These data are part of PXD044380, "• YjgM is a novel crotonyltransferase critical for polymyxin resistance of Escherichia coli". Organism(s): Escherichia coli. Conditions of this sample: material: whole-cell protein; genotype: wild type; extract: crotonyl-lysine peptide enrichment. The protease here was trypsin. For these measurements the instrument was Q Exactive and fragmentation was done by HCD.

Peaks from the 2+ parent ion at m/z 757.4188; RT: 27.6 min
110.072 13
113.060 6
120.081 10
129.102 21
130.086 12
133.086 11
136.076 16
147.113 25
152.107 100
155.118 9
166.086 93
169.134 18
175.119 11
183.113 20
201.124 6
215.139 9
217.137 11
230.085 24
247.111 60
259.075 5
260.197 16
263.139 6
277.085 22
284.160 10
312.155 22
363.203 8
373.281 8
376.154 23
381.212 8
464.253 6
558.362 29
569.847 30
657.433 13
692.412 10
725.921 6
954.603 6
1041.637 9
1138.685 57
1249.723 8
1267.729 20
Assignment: VM[Oxidation]EPSK[Crotonyl]TVGQLLK (confidence 90%)
Chemical formula: C67H116N16O21S; Error: +0.6 ppm; Bonds covered: 9 of 12; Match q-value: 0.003; Taxon: Escherichia coli; Termini: one end was not made by the enzyme; Order taken from the database: V1-M2, K6-T7, G9-Q10
Ions assigned: y1-H2O 129.102, y1-NH3 130.086, y1 147.113, b2-CH4SO 183.113, b2 247.111, y2 260.197, b3-CH4SO 312.155, internal PSK[Crotonyl]-H2O 363.203, y3 373.281, b3 376.154, internal PSK[Crotonyl] 381.212, y5 558.362, y10^2 569.847, y6 657.433, y8 954.603, y9 1041.637, y10 1138.685, y11-H2O 1249.723, y11 1267.729